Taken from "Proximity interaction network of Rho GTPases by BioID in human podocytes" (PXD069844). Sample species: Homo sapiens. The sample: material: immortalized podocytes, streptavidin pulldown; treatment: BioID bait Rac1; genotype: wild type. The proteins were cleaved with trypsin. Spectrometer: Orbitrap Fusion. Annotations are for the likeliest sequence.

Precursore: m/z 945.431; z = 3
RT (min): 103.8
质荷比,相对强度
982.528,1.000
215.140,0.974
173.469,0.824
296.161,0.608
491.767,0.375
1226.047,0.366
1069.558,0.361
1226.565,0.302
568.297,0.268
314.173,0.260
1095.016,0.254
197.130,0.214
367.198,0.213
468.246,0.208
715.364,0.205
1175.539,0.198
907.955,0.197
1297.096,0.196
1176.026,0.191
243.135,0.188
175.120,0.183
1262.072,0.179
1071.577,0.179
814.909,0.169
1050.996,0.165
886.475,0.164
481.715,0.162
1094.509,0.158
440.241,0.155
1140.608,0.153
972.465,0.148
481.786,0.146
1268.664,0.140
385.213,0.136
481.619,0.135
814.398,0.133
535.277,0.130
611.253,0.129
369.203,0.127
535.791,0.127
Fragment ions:
175.120	y1 +R
369.203	y3 +GH
440.241	y4 +A
568.297	y5 +Q
715.364	y6 +F
982.528	y9 +PGL
491.767	y9^2
1069.558	y10 +S
535.277	y10^2
1140.608	y11 +A
1268.664	y13 +GA
814.398	y17^2
1050.996	y21^2
1094.509	y22^2 +S
243.135	b2 +EI
314.173	b3 +A
385.213	b4 +A
296.161	b3-H2O
367.198	b4-H2O
468.246	b5-H2O
215.140	a2
1095.016	y22^2 13C
Sequences that fit: {"EIAATC[Carboxymethyl]SGTEWGQSSGAASPGLFQAGHR": "99%"}
Modifications: carboxymethylation on C6
Theoretical neutral mass: 2833.2726 Da
Matched intensity: 61%
Bonds covered: 15 of 27
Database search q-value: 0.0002
Protein: Protein numb homolog (NUMB, P49757)
Position in protein: 407-434
Observed mass: 2833.271 Da